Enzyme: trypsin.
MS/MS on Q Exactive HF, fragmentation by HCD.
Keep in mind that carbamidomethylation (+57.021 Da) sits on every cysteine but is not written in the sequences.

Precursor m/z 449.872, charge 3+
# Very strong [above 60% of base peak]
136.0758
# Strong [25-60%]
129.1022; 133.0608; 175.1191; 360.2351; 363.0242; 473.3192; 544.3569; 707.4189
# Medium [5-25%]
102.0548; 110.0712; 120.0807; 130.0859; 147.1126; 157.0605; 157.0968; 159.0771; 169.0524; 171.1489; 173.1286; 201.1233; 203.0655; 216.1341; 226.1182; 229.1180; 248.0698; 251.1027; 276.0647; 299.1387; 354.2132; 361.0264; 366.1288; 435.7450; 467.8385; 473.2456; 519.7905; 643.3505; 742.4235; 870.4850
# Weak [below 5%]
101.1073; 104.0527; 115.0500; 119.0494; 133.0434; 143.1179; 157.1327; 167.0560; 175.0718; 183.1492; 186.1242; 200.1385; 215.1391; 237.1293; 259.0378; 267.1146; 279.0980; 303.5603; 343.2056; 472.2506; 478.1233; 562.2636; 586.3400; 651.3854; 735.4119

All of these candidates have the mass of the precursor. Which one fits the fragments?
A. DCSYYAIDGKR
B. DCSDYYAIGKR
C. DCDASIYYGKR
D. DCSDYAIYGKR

It is B, DCSDYYAIGKR.

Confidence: 99%
Marked peaks: K immonium (101.11) | C(cam) immonium (133.04) | Y immonium (136.08) | int(SD-CO) (175.07) | y1 (175.12) | int(GK) (186.12) | int(SD) (203.07) | a2 (248.07) | int(DY-CO) (251.10) | b2 (276.06) | int(DY) (279.10) | y3-NH3 (343.21) | y6++ (354.21) | y3 (360.24) | int(SDY) (366.13) | y7++ (435.75) | y4 (473.32) | b4 (478.12) | y5 (544.36) | y6 (707.42) | y7 (870.49)